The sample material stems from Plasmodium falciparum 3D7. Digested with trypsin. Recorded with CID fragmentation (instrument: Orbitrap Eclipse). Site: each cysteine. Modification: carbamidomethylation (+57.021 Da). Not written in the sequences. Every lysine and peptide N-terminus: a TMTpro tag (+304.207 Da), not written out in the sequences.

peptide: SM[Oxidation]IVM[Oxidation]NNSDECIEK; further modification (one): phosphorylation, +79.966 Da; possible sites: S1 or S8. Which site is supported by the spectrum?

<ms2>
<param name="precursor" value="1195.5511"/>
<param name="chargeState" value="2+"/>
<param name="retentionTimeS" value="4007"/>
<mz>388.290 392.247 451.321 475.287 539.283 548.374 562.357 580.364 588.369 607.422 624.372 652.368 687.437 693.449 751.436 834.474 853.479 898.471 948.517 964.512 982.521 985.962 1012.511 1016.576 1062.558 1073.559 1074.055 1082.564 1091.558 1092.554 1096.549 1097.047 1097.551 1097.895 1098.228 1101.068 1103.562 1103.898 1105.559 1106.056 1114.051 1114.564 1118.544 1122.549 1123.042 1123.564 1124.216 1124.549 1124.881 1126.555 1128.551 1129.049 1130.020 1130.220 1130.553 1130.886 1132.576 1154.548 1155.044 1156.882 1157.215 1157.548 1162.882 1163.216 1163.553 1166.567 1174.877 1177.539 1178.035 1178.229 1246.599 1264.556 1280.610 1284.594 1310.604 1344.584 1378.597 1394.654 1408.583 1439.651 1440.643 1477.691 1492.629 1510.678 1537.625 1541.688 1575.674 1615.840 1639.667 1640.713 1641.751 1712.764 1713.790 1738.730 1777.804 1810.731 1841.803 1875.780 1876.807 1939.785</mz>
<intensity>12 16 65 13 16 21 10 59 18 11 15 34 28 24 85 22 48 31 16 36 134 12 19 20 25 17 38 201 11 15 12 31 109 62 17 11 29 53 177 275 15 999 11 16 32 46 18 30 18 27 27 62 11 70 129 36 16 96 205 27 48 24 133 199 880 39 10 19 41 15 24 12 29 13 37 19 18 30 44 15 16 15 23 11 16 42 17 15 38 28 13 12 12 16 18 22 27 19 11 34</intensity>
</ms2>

SM[Oxidation]IVM[Oxidation]NNS[Phospho]DECIEK, modified at S8. A modification at S8 accounts for b3 at 652.368, b4 at 751.436 and y10 at 1639.667, whereas one at S1 does not.

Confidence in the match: high, 99%
Peaks accounted for: 451.321 -> y1; 580.364 -> y2; 693.449 -> y3; 853.479 -> y4; 982.521 -> y5; 1097.551 -> y6; 1264.556 -> y7; 1378.597 -> y8; 1492.629 -> y9; 1639.667 -> y10; 1738.730 -> y11; 392.247 -> b1; 539.283 -> b2; 652.368 -> b3; 751.436 -> b4; 898.471 -> b5; 1012.511 -> b6; 1126.555 -> b7; 1408.583 -> b9; 1537.625 -> b10; 1810.731 -> b12; 1939.785 -> b13; 562.357 -> y2-H2O; 964.512 -> y5-H2O; 1166.567 -> y7-H3PO4; 1280.610 -> y8-H3PO4; 1394.654 -> y9-H3PO4; 1541.688 -> y10-H3PO4; 1575.674 -> y10-CH4SO; 475.287 -> b2-CH4SO; 588.369 -> b3-CH4SO; 687.437 -> b4-CH4SO; 834.474 -> b5-CH4SO; 948.517 -> b6-CH4SO; 1062.558 -> b7-CH4SO; 1310.604 -> b9-H3PO4; 1344.584 -> b9-CH4SO; 1439.651 -> b10-H3PO4; 1712.764 -> b12-H3PO4; 1841.803 -> b13-H3PO4; 1875.780 -> b13-CH4SO; 624.372 -> a3; 1163.553 -> p-CH4SO^2+; 1440.643 -> b10-H3PO4 M+1